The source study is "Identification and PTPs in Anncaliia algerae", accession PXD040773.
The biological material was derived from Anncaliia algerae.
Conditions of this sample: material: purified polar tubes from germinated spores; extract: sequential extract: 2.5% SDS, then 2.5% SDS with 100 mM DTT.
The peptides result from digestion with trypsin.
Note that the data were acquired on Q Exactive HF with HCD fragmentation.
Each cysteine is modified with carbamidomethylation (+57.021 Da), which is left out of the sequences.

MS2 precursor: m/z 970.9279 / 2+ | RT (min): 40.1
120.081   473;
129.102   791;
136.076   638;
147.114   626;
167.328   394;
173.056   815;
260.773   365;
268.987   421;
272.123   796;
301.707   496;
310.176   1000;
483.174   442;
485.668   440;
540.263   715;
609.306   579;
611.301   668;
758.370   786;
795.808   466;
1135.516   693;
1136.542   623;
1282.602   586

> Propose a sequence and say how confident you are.
- DGVGDSQFYDVFATEYK: 99%

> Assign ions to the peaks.
310.176  y2
173.056  b2
272.123  b3
129.102  y1-H2O
758.370  y6
540.263  y4
1135.516  y9
611.301  y5
136.076  immonium Y
147.114  y1
1282.602  y10
120.081  immonium F

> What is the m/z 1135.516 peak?
For m/z 1135.516, the assignment is y9: the last 9 residues (YDVFATEYK), charge 1+.

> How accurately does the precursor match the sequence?
Against the calculated m/z of 970.9311, the error is -3.3 ppm.